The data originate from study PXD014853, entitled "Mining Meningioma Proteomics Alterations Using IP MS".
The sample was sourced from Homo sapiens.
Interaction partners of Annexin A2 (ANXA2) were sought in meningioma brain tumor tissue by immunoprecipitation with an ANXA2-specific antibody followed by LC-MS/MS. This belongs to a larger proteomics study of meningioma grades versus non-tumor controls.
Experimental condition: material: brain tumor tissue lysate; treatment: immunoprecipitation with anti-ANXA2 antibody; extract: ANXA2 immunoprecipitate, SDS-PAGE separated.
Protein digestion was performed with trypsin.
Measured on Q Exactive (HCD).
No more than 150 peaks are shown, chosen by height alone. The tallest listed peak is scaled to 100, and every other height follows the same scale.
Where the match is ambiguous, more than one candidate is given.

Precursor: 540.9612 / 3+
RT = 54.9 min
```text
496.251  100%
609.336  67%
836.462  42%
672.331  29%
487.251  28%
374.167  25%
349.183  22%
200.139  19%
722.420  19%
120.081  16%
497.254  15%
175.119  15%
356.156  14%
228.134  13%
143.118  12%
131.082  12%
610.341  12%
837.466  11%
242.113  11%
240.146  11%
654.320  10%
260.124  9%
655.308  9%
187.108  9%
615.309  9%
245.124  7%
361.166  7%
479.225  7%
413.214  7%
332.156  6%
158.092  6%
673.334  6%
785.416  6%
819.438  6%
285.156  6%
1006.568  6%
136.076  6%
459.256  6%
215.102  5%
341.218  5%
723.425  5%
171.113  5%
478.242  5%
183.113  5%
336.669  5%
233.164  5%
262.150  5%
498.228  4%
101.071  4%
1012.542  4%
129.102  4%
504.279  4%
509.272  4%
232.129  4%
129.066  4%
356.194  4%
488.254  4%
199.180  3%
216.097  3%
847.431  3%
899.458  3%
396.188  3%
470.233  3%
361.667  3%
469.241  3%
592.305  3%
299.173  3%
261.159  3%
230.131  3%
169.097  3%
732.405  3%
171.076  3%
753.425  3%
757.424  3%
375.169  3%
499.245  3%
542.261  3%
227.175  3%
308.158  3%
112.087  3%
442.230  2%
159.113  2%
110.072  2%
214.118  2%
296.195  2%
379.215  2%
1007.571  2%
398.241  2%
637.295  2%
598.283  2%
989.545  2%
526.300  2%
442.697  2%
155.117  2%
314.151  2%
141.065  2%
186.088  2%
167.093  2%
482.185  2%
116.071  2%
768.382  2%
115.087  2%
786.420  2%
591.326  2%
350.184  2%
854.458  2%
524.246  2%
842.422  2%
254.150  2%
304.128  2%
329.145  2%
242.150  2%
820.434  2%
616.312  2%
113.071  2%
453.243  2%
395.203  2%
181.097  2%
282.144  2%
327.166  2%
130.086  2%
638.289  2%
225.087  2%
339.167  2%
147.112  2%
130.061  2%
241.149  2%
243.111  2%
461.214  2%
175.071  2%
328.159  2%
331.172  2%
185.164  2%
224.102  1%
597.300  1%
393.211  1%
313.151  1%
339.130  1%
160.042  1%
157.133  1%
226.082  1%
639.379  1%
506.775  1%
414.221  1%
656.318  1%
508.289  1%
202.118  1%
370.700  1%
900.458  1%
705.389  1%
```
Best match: [+57.0215]-TTNIQGINLLFSSR
Conf.: medium
Neutral mass: 1619.862 Da
What each peak is: y4 (496.251) | y5 (609.336) | y7 (836.462) | b6 (672.331) | b4 (487.251) | b3 (374.167) | y3 (349.183) | internal-NI-CO (200.139) | y6 (722.420) | imm F (120.081) | y4 isotope (497.254) | y1 (175.119) | b3-H2O (356.156) | internal-NI (228.134) | internal-GI-CO (143.118) | a1 (131.082) | y5 isotope (610.341) | y7 isotope (837.466) | b2-H2O (242.113) | b6-H2O (654.320) | b2 (260.124) | b6-NH3 (655.308) | b5 (615.309) | y2-NH3 (245.124) | y4-NH3 (479.225) | internal-NIQG (413.214) | y3-NH3 (332.156) | y1-NH3 (158.092) | b6 isotope (673.334) | b7 (785.416) | y7-NH3 (819.438) | internal-GIN (285.156) | y9 (1006.568) | a4 (459.256) | internal-INL (341.218) | y6 isotope (723.425) | internal-GI (171.113) | y4-H2O (478.242) | internal-LF-CO (233.164) | y2 (262.150) | imm Q (101.071) | b9 (1012.542) | a2 (232.129) | internal-NIQ (356.194) | b4 isotope (488.254) | internal-LL-CO (199.180) | internal-TN (216.097) | b8 (899.458) | b4-H2O (469.241) | y5-NH3 (592.305) | internal-IQG (299.173) | internal-LF (261.159) | a7 (757.424) | b3 isotope (375.169) | internal-LL (227.175) | imm R-NH3 (112.087) | y9 isotope (1007.571) | internal-GINL (398.241) | b5-NH3 (598.283) | y9-NH3 (989.545) | internal-QG (186.088) | b7-NH3 (768.382) | b7 isotope (786.420) | y5-H2O (591.326) | y3 isotope (350.184) | internal-IQ (242.150) | y7-NH3 isotope (820.434) | b5 isotope (616.312) | internal-SS (175.071) | y3-H2O (331.172) | b5-H2O (597.300) | internal-NIQG isotope (414.221) | b8 isotope (900.458) | y6-NH3 (705.389)